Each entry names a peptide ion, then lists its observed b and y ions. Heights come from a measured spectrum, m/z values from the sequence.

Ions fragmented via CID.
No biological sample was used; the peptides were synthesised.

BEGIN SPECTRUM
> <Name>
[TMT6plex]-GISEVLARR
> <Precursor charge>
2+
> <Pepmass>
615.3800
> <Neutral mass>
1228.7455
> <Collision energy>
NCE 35
175.119,90 y1+
287.192,30 b1+
307.708,10 y5++
331.220,10 y2+
372.230,40 y6++
400.276,90 b2+
402.257,20 y3+
415.746,30 y7++
472.288,30 y8++
487.308,60 b3+
515.341,70 y4+
528.324,250 b8++
715.419,100 b5+
743.452,20 y6+
828.503,90 b6+
830.484,60 y7+
899.540,100 b7+
943.568,40 y8+
1055.641,1000 b8+
END SPECTRUM

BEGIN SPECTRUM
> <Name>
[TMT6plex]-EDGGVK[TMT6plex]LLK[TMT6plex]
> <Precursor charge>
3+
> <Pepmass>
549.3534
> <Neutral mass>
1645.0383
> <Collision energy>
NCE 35
188.642,20 y1++
359.213,110 b1+
376.276,220 y1+
474.240,720 b2+
480.355,120 y4++
489.360,150 y2+
522.808,180 b6++
529.889,70 y5++
531.261,60 b3+
558.399,60 y6++
579.350,220 b7++
586.910,1000 y7++
602.444,130 y3+
635.892,180 b8++
644.424,380 y8++
687.351,70 b5+
959.702,10 y4+
1115.792,20 y6+
END SPECTRUM

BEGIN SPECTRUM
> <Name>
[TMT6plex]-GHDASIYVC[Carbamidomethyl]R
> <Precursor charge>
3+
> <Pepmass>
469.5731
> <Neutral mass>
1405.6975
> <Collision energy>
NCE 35
175.119,30 y1+
212.629,90 b2++
217.613,30 y3++
270.142,570 b3++
287.192,10 b1+
299.144,80 y4++
305.661,570 b4++
335.150,150 y2+
349.177,430 b5++
355.686,60 y5++
399.202,30 y6++
405.719,130 b6++
424.251,120 b2+
434.218,510 y3+
487.251,90 b7++
492.234,20 y8++
536.785,40 b8++
539.278,70 b3+
597.281,1000 y4+
610.315,70 b4+
616.800,20 b9++
697.347,130 b5+
710.365,170 y5+
797.397,260 y6+
810.431,60 b6+
868.435,30 y7+
END SPECTRUM

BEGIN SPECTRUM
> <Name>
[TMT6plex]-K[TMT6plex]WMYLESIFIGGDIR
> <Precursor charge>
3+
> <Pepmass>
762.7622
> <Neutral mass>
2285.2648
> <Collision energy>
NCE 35
230.629,30 y4++
288.203,380 y2+
294.218,20 b1++
315.682,10 y6++
387.257,40 b2++
403.230,10 y3+
452.778,110 b3++
460.251,20 y4+
489.274,20 y9++
517.273,80 y5+
534.309,160 b4++
587.428,30 b1+
590.851,170 b5++
610.338,10 y11++
630.357,90 y6+
655.373,340 b6++
691.869,20 y12++
698.889,570 b7++
755.431,20 b8++
773.507,20 b2+
777.425,150 y7+
828.965,510 b9++
850.429,10 y14++
885.507,210 b10++
890.509,70 y8+
904.548,20 b3+
914.018,90 b11++
942.528,40 b12++
977.541,120 y9+
1000.042,1000 b13++
1056.584,50 b14++
1067.611,80 b4+
1106.584,70 y10+
1180.695,20 b5+
1219.668,40 y11+
1309.738,20 b6+
1382.731,30 y12+
1396.770,10 b7+
1509.854,10 b8+
END SPECTRUM

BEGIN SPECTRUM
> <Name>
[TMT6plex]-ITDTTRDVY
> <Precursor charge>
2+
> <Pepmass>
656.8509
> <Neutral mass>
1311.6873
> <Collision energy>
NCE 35
343.254,120 b1+
377.690,20 y6++
444.302,50 b2+
459.266,140 b6++
516.780,1000 b7++
552.278,80 y4+
559.329,910 b3+
566.314,270 b8++
660.377,50 b4+
754.373,810 y6+
761.424,80 b5+
869.400,50 y7+
970.448,240 y8+
END SPECTRUM

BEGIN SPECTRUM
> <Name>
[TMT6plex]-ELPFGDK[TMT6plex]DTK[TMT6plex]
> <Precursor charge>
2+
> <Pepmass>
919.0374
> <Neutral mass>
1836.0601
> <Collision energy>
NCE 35
359.213,390 b1+
376.276,90 y1+
472.297,380 b2+
477.323,710 y2+
532.821,20 y5++
561.332,30 y6++
569.350,50 b3+
592.350,40 y3+
623.366,20 b7++
634.866,20 y7++
680.879,440 b8++
683.393,460 y8++
716.418,100 b4+
731.403,110 b9++
739.935,560 y9++
773.440,50 b5+
888.466,950 b6+
949.608,900 y4+
1064.635,60 y5+
1121.657,150 y6+
1245.724,50 b7+
1268.725,80 y7+
1360.751,1000 b8+
1365.778,870 y8+
1461.799,50 b9+
1478.862,180 y9+
END SPECTRUM

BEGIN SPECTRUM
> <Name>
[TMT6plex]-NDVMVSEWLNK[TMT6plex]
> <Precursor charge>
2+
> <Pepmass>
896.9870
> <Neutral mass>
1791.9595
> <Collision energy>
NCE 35
344.213,120 b1+
376.276,180 y1+
459.240,1000 b2+
459.766,140 y5++
490.319,290 y2+
558.308,440 b3+
603.403,260 y3+
689.349,690 b4+
788.417,530 b5+
789.482,710 y4+
875.449,200 b6+
918.525,150 y5+
1004.492,440 b7+
1005.557,960 y6+
1104.625,370 y7+
1190.571,210 b8+
1235.666,450 y8+
1303.655,190 b9+
1334.734,480 y9+
1417.698,110 b10+
1449.761,100 y10+
END SPECTRUM

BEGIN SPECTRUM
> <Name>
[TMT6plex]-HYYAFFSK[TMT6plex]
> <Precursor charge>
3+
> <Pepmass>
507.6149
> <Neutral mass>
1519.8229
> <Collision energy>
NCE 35
232.158,10 y2++
305.692,180 y3++
347.182,160 b3++
367.229,40 b1+
376.276,350 y1+
379.226,140 y4++
382.700,660 b4++
414.744,60 y5++
456.234,860 b5++
463.308,1000 y2+
496.276,160 y6++
530.292,600 b2+
573.284,330 b7++
577.808,10 y7++
610.376,560 y3+
693.356,90 b3+
757.445,110 y4+
764.393,360 b4+
828.482,40 y5+
911.461,200 b5+
END SPECTRUM

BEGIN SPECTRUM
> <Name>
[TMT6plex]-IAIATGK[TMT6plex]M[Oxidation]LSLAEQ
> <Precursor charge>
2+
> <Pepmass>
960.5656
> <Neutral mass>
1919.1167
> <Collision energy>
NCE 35
343.254,80 b1+
414.291,140 b2+
527.375,160 b3+
547.272,20 y5+
557.373,70 b7++
598.413,170 b4+
630.891,60 b8++
660.356,10 y6+
687.433,100 b9++
699.460,170 b5+
730.949,240 b10++
756.482,100 b6+
787.491,320 b11++
789.442,10 y13++
823.010,500 b12++
887.531,1000 b13++
1113.740,70 b7+
1164.650,20 y8+
1221.671,70 y9+
1260.775,20 b8+
1322.719,70 y10+
1373.859,30 b9+
1393.756,100 y11+
1460.891,20 b10+
1506.840,40 y12+
1573.975,10 b11+
1577.877,60 y13+
1645.012,10 b12+
END SPECTRUM

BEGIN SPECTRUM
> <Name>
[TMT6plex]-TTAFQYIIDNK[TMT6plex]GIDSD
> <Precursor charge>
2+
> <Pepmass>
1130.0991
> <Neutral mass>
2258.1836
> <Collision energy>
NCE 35
432.266,30 b2+
503.303,70 b3+
506.209,20 y5+
546.772,50 y8++
650.371,130 b4+
741.388,70 y11++
778.430,340 b5+
863.467,150 y6+
877.498,140 b11++
906.009,70 b12++
914.470,20 y14++
941.493,450 b6+
962.551,240 b13++
964.994,70 y15++
977.510,1000 y7+
1020.064,980 b14++
1054.577,790 b7+
1063.580,870 b15++
1092.537,670 y8+
1167.661,370 b8+
1205.621,250 y9+
1282.688,840 b9+
1318.705,40 y10+
1396.731,90 b10+
1481.769,70 y11+
1609.827,20 y12+
1753.989,20 b11+
1756.896,40 y13+
1811.010,10 b12+
1928.980,40 y15+
END SPECTRUM

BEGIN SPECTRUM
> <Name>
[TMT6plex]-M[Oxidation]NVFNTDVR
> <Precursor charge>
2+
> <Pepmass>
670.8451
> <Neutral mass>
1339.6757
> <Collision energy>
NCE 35
274.187,1000 y2+
377.206,20 b1+
490.262,20 y4+
491.249,10 b2+
590.317,40 b3+
604.305,30 y5+
737.385,60 b4+
751.373,30 y6+
850.442,20 y7+
851.428,30 b5+
964.485,40 y8+
1067.503,880 b7+
1166.571,80 b8+
END SPECTRUM